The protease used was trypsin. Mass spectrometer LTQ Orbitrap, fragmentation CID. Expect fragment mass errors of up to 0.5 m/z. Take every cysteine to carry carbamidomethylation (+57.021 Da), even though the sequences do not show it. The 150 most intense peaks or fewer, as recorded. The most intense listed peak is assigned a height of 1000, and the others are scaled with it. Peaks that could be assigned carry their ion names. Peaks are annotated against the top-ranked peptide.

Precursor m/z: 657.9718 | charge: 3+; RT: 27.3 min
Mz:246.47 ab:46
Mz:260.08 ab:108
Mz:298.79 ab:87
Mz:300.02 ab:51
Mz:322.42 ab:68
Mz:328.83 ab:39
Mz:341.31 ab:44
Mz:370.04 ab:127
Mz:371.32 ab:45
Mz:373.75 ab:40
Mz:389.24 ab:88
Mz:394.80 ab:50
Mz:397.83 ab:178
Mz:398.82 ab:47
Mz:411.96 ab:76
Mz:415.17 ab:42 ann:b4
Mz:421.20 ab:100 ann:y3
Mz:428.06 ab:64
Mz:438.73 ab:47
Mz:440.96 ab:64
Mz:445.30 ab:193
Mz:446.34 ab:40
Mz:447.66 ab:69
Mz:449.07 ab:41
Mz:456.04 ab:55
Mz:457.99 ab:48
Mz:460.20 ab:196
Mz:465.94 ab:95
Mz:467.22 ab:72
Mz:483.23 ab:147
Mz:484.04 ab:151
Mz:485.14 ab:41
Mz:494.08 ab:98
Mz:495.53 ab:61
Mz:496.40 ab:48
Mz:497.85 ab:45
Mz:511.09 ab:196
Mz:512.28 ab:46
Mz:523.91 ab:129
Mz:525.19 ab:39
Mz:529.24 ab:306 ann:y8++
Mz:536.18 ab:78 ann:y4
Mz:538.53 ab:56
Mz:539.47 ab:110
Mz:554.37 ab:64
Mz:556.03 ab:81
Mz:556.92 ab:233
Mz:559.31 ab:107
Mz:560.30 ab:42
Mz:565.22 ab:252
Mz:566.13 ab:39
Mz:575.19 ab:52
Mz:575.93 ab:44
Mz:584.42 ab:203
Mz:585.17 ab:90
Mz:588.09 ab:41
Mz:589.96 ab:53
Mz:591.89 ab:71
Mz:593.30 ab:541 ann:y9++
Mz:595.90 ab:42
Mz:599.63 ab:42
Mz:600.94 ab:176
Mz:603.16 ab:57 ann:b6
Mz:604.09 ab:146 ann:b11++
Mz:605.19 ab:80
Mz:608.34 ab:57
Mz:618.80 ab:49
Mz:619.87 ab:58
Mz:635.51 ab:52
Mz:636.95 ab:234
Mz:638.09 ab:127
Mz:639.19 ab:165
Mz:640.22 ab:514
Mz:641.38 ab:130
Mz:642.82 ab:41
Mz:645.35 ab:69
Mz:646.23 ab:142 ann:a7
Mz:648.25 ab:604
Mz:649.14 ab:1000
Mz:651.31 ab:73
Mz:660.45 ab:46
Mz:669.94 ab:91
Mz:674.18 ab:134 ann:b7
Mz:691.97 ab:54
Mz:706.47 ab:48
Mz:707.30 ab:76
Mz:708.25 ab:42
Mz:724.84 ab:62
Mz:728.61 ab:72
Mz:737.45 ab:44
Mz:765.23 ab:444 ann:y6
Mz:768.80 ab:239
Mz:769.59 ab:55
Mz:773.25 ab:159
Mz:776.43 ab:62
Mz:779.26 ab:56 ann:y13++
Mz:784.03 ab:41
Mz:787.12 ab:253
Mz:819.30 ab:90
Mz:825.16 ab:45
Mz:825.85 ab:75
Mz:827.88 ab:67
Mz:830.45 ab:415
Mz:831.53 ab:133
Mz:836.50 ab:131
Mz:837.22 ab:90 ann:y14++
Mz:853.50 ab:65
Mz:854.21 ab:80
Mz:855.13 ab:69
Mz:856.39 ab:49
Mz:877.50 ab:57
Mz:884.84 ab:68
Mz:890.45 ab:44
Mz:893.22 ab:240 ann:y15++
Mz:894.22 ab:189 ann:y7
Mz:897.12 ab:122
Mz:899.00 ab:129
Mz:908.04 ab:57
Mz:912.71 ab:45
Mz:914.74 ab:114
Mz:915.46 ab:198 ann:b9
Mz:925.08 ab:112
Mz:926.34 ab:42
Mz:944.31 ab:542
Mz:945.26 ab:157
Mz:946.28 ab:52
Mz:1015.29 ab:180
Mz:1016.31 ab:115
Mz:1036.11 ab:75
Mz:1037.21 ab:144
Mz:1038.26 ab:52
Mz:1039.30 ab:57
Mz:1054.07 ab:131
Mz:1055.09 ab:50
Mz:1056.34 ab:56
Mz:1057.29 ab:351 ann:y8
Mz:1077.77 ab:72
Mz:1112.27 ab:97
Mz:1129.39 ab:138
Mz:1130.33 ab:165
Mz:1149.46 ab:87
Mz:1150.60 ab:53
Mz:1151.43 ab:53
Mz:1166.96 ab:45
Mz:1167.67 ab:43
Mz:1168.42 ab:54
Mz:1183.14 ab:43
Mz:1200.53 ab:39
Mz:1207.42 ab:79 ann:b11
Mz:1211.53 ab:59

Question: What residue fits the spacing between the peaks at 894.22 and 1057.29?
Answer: The residue mass of tyrosine (Y) is 163.06, which matches the gap of 163.07.

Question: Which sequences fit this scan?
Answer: VSIDTSAIQYENDDVM[Oxidation]R - 99%

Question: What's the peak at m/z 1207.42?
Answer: Peak at m/z 1207.42, assigned b11: the first 11 residues (VSIDTSAIQYE), charge 1+.